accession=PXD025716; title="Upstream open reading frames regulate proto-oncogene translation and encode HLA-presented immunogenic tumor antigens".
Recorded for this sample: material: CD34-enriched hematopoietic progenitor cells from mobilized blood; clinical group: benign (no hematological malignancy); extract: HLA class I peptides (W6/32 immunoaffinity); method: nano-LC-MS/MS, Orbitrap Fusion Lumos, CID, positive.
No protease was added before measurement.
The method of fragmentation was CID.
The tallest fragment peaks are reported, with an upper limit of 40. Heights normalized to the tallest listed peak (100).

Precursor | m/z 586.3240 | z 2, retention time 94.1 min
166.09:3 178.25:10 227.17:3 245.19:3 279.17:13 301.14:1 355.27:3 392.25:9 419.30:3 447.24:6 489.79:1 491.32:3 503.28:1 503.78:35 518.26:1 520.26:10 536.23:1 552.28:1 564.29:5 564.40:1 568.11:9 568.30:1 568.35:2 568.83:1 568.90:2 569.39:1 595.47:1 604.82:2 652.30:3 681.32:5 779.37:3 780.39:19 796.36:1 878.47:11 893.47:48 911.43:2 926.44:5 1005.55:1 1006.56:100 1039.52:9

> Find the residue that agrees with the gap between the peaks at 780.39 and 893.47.
Gap 113.08: leucine or isoleucine (L/I), residue mass 113.08.

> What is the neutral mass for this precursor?
1170.633 Da, calculated as (m/z − 1.00728) × 2.

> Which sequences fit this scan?
* KFFEEVLLF (prob. 99%)

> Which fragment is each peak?
| m/z | ion |
|---|---|
| 166.09 | y_1 |
| 279.17 | y_2 |
| 392.25 | y_3 |
| 491.32 | y_4 |
| 552.28 | b_4 |
| 681.32 | b_5 |
| 780.39 | b_6 |
| 893.47 | b_7 |
| 447.24 | b_7++ |
| 1006.56 | b_8 |
| 503.78 | b_8++ |
| 878.47 | y_7-H2O |
| 227.17 | LL internal |

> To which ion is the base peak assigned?
What appears at m/z 1006.56 is b_8, namely the first 8 residues (KFFEEVLL), charge 1+.

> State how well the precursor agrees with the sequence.
Calculation gives m/z 586.3235, hence an error of +0.8 ppm.

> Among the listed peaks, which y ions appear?
y1, y2, y3 and y4.

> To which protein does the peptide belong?
TIP41-like protein (TIPRL, O75663), residues 148 to 156.